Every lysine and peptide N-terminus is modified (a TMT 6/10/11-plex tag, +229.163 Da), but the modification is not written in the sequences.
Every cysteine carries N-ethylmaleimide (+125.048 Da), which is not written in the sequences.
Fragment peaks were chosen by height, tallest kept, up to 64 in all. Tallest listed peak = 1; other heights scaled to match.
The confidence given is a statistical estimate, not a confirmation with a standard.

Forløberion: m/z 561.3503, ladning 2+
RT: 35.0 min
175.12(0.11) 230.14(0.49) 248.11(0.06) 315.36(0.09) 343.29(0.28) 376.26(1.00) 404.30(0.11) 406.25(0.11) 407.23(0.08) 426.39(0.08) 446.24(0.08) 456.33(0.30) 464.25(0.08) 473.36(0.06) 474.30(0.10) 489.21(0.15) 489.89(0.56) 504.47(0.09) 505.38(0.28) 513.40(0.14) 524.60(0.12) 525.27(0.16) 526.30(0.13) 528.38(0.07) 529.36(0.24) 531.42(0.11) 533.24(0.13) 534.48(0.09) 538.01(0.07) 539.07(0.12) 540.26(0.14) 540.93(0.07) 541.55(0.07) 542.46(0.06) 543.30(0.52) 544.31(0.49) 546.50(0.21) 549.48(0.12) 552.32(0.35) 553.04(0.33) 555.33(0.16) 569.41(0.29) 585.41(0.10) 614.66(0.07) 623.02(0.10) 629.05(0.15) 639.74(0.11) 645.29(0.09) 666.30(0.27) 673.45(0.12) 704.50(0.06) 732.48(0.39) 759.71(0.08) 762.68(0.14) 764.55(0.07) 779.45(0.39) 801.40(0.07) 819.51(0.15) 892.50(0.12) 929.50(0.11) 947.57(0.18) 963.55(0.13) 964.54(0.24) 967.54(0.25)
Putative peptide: LLLYSQR
Confidence: confident
PTMs: only the fixed ones | Explained intensity: 18% | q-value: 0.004 | From protein: Phospholipid-transporting ATPase ABCA1 (Abca1, P41233) | Neutral mass: 1120.686 Da | Order not shown by the fragments: none
Assigned peaks: 175.12 y1 +R | 779.45 y6 | 456.33 b2 +LL | 569.41 b3 +L | 732.48 b4 +Y | 819.51 b5 +S | 947.57 b6 +Q | 552.32 parent-H2O^2+

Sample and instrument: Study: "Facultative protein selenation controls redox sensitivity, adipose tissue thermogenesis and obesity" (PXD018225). The sample material stems from Mus musculus. Digestion of the proteins employed trypsin. The instrument in this experiment was LTQ Orbitrap Velos; ions were fragmented by CID.